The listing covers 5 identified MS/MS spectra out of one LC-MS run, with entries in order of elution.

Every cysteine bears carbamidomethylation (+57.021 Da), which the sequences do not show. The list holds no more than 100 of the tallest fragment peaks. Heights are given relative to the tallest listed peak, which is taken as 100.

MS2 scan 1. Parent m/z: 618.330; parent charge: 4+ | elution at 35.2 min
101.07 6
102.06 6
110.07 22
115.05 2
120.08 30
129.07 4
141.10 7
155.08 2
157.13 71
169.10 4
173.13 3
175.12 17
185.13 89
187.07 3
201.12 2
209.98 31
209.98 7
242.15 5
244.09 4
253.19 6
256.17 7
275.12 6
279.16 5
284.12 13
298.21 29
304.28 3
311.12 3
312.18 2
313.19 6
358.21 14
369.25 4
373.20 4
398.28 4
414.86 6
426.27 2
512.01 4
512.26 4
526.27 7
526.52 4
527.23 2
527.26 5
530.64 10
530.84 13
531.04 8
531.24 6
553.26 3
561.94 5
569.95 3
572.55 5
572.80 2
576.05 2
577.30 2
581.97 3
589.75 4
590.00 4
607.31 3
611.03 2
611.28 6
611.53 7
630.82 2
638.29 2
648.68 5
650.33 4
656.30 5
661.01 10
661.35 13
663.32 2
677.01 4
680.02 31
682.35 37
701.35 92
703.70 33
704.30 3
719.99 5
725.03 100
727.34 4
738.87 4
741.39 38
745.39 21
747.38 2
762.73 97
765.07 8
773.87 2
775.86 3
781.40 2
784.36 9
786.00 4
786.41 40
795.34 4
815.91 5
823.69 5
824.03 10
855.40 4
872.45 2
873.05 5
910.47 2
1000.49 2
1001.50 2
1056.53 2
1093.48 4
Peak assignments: y1+ = 175.12 | y6++ = 358.21 | y12++ = 727.34 | y13++ = 775.86 | y15+++ = 607.31 | y17+++ = 682.35 | y18+++ = 701.35 | y19+++ = 725.03 | y20+++ = 762.73 | y21+++ = 786.41 | b2+ = 185.13 | b3+ = 298.21 | b4+ = 369.25 | b5+ = 426.27 | a2+ = 157.13 | a5+ = 398.28 | AG internal = 129.07 | GP internal = 155.08 | QL internal = 242.15 | ALA internal = 256.17 | ALAG internal = 313.19 | immonium Q = 101.07 | immonium E = 102.06
Sequences that fit:
1) LALAGPQLRPEM(+15.99)SYPDRLAAER: 90%
From protein: Arginine-glutamic acid dipeptide repeats protein (RERE, Q9P2R6)
Taxon: Homo sapiens

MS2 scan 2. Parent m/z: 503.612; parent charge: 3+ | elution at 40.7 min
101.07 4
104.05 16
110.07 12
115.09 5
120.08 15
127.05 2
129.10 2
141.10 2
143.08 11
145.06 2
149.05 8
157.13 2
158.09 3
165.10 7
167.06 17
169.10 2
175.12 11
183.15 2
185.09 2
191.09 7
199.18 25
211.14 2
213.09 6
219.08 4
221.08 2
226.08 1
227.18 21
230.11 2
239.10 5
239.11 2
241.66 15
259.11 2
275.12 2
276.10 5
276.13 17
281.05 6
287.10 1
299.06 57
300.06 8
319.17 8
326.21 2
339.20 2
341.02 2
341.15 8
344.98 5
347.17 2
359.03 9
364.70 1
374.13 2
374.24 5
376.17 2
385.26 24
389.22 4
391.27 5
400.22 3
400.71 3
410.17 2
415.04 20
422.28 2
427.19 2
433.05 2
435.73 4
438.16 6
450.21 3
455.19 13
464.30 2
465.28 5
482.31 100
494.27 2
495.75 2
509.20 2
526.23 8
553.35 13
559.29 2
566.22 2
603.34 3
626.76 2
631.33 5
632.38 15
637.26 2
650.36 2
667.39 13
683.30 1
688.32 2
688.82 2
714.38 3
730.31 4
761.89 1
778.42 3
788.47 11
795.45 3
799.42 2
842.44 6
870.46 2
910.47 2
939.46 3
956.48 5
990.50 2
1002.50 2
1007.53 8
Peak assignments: y1+ = 175.12 | y3+ = 385.26 | y4+ = 482.31 | y4++ = 241.66 | y5+ = 553.35 | y6+ = 667.39 | y7+ = 795.45 | y8+ = 910.47 | y9+ = 1007.53 | b2+ = 227.18 | b3+ = 374.24 | b6+ = 714.38 | b7+ = 842.44 | b8+ = 956.48 | y1-NH3+ = 158.09 | y4-H2O+ = 464.30 | y4-NH3+ = 465.28 | y6-NH3+ = 650.36 | y7-NH3+ = 778.42 | y9-NH3+ = 990.50 | y9-NH3++ = 495.75 | y10-H2O++ = 559.29 | b8-NH3+ = 939.46 | a2+ = 199.18 | AP-CO internal = 141.10 | AP internal = 169.10 | PI-CO internal = 183.15 | PD-CO internal = 185.09 | PI internal = 211.14 | PD internal = 213.09 | FQ internal = 276.13 | QPD internal = 341.15 | LFQ internal = 389.22 | PDQN internal = 455.19 | PDQNA internal = 526.23 | immonium Q = 101.07 | immonium F = 120.08
Sequences that fit:
1) LLFQPDQNAPPIR: 99%
From protein: Kinesin-like protein KIF23 (KIF23, Q02241)
Taxon: Homo sapiens

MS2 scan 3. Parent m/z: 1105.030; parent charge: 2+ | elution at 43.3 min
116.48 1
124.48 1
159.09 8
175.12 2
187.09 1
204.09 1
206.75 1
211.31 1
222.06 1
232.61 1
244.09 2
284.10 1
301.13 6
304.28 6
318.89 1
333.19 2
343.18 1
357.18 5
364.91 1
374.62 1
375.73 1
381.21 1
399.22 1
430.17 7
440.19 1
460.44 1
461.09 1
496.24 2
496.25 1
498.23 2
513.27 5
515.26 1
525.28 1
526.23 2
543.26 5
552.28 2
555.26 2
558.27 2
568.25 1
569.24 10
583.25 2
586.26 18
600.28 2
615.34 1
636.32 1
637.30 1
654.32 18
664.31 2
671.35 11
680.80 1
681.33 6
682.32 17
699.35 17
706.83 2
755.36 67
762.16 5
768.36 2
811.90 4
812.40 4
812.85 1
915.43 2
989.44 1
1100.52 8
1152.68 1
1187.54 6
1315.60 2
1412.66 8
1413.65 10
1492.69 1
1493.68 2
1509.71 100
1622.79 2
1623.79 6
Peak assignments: y1+ = 175.12 | y3+ = 333.19 | y4+ = 496.25 | y6+ = 681.33 | y7+ = 768.36 | y8+ = 915.43 | y10+ = 1100.52 | y11+ = 1187.54 | y12+ = 1315.60 | y13+ = 1412.66 | y13++ = 706.83 | y14+ = 1509.71 | y14++ = 755.36 | y15+ = 1622.79 | y15++ = 811.90 | b3+ = 343.18 | b5+ = 586.26 | b6+ = 699.35 | y6-NH3+ = 664.31 | y14-NH3+ = 1492.69 | b4-NH3+ = 440.19 | b5-H2O+ = 568.25 | b5-NH3+ = 569.24 | b6-NH3+ = 682.32 | a5+ = 558.27 | a6+ = 671.35 | NE internal = 244.09 | WN internal = 301.13 | NEL internal = 357.18 | WNE internal = 430.17 | PQSGQ internal = 498.23 | WNEL internal = 543.26 | immonium W = 159.09 | y15++ iso1 = 812.40 | y13+ iso1 = 1413.65 | y14-NH3+ iso1 = 1493.68 | y15+ iso1 = 1623.79
Sequences that fit:
1) GVWNELPPQSGQFSGQYGTR as its M+1 isotope: 90%
From protein: BEN domain-containing protein 7 (BEND7, Q8N7W2)
Taxon: Homo sapiens

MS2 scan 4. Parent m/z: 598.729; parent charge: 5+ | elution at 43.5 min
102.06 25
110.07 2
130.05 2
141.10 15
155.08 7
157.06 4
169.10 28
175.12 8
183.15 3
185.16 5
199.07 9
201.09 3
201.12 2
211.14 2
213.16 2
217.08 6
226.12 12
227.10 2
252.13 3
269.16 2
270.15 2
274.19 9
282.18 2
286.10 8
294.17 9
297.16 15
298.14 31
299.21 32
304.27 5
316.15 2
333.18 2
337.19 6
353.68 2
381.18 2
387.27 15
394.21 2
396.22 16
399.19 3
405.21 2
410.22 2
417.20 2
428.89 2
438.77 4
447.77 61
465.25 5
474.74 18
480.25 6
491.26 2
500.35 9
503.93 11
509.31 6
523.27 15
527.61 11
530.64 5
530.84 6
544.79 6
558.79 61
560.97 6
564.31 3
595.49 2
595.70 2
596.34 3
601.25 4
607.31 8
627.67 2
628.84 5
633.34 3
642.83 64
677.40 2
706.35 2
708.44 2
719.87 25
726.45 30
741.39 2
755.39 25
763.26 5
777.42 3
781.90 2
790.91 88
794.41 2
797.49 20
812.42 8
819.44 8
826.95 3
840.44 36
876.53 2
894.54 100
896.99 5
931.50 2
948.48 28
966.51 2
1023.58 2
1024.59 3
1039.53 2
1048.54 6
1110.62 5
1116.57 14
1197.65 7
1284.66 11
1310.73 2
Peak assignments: y1+ = 175.12 | y2+ = 274.19 | y3+ = 387.27 | y4+ = 500.35 | y5++ = 299.21 | y6+ = 726.45 | y7+ = 797.49 | y8+ = 894.54 | y8++ = 447.77 | y9+ = 1023.58 | y10+ = 1110.62 | y11+ = 1197.65 | y12+ = 1310.73 | b2+ = 294.17 | b5+ = 706.35 | b5++ = 353.68 | b6+ = 819.44 | b6++ = 410.22 | b7+ = 948.48 | b7++ = 474.74 | b8++ = 523.27 | b9+ = 1116.57 | b9++ = 558.79 | b10++ = 607.31 | b10+++ = 405.21 | b11+ = 1284.66 | b11++ = 642.83 | b11+++ = 428.89 | b13++ = 719.87 | b13+++ = 480.25 | b14++ = 755.39 | b14+++ = 503.93 | b15++ = 790.91 | b15+++ = 527.61 | b16++ = 840.44 | b17++ = 896.99 | b20++ = 1048.54 | y6-H2O+ = 708.44 | y8-H2O+ = 876.53 | y8-H2O++ = 438.77 | b15-H2O++ = 781.90 | b18-H2O++ = 931.50 | b20-H2O++ = 1039.53 | PA-CO internal = 141.10 | PG internal = 155.08 | PA internal = 169.10 | PL-CO internal = 183.15 | VL-CO internal = 185.16 | SE-H2O internal = 199.07 | AE internal = 201.09 | LS internal = 201.12 | PL internal = 211.14 | VL internal = 213.16 | SE internal = 217.08 | APG internal = 226.12 | EP internal = 227.10 | APGA internal = 297.16 | EPA internal = 298.14 | PAPA internal = 337.19 | PAPGA internal = 394.21 | PGAAV internal = 396.22 | LSSE internal = 417.20 | PAPGAA internal = 465.25 | PAPAPG internal = 491.26 | PGAAVL internal = 509.31 | immonium E = 102.06 | immonium H = 110.07 | y9+ iso1 = 1024.59
Sequences that fit:
1) RHHQFLEPAPAPGAAVLSSEPAEPLLVR: 99%
From protein: Centromere protein T (CENPT, Q96BT3)
Taxon: Homo sapiens

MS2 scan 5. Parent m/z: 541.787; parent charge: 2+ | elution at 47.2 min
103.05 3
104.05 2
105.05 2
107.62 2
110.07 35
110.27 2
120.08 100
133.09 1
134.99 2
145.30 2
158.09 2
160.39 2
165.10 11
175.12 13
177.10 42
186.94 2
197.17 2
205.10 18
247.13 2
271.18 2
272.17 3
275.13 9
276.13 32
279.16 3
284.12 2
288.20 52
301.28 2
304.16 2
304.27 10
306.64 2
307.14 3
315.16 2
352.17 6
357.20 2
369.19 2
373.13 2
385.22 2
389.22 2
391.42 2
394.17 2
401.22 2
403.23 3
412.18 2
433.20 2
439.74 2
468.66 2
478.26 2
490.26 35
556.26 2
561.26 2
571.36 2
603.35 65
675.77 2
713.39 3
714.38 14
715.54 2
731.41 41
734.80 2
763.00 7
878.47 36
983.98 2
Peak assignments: y1+ = 175.12 | y2+ = 288.20 | y3+ = 403.23 | y4+ = 490.26 | y5+ = 603.35 | y6+ = 731.41 | y7+ = 878.47 | y7++ = 439.74 | b2+ = 205.10 | b3+ = 352.17 | y1-NH3+ = 158.09 | y2-NH3+ = 271.18 | y3-H2O+ = 385.22 | y6-H2O+ = 713.39 | y6-NH3+ = 714.38 | y6-H2O++ = 357.20 | a2+ = 177.10 | FQ internal = 276.13 | FQI internal = 389.22 | immonium F = 120.08
Sequences that fit:
1) GFFQISDLR: 99%
From protein: Zinc finger and SCAN domain-containing protein 4 (ZSCAN4, Q8NAM6)
Taxon: Homo sapiens

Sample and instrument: The sample was obtained from Homo sapiens. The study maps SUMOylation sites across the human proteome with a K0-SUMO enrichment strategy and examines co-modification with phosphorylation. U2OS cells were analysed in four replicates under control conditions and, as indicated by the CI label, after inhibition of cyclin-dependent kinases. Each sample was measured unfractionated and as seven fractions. Experimental condition: strain: U2OS; material: cells; extract: SUMO-modified peptides enriched; method: Q Exactive HF, fractionated; fraction: fraction 5. The proteins underwent trypsin digestion. Fragmentation by HCD.